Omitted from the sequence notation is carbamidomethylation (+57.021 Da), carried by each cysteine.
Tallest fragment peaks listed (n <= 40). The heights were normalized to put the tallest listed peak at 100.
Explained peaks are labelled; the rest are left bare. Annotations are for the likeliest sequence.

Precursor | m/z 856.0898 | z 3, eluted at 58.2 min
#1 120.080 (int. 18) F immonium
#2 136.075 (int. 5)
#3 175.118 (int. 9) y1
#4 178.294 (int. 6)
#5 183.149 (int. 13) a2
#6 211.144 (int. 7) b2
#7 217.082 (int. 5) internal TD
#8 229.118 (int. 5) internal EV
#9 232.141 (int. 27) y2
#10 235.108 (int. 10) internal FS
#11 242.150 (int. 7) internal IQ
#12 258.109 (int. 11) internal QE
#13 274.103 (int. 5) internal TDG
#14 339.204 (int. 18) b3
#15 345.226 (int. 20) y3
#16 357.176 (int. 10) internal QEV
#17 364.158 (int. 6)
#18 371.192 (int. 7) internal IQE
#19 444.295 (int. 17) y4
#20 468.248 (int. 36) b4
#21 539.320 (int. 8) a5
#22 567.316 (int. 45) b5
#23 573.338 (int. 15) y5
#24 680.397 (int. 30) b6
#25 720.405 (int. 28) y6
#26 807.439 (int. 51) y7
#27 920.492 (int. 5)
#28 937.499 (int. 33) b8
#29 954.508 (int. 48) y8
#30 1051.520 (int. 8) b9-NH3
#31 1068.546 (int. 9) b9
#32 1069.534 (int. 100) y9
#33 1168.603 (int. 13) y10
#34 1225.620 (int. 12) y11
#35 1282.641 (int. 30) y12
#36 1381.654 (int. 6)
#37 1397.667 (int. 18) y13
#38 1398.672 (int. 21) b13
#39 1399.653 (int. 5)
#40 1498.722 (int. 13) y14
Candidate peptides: {"PIQEVLQEMTDGGVDFSFEVIGR": "secure, 99%"}
Calculated monoisotopic mass: 2565.2421 Da
Error: +2.1 ppm
Intensity explained: 96%
Bond coverage: 20 of 22
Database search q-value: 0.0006
From protein: Alcohol dehydrogenase 1 (Adh1, P00329)
Taxon: Mus musculus
Residues the ladder does not order: P1-I2, Q7-E8

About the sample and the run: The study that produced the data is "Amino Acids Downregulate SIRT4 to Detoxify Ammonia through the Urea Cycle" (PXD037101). Taxon: Mus musculus. Conditions of this sample: material: liver; extract: carbamyl-lysine peptide immunoenrichment. Proteolysis: trypsin. Setup: Orbitrap Fusion Lumos, HCD.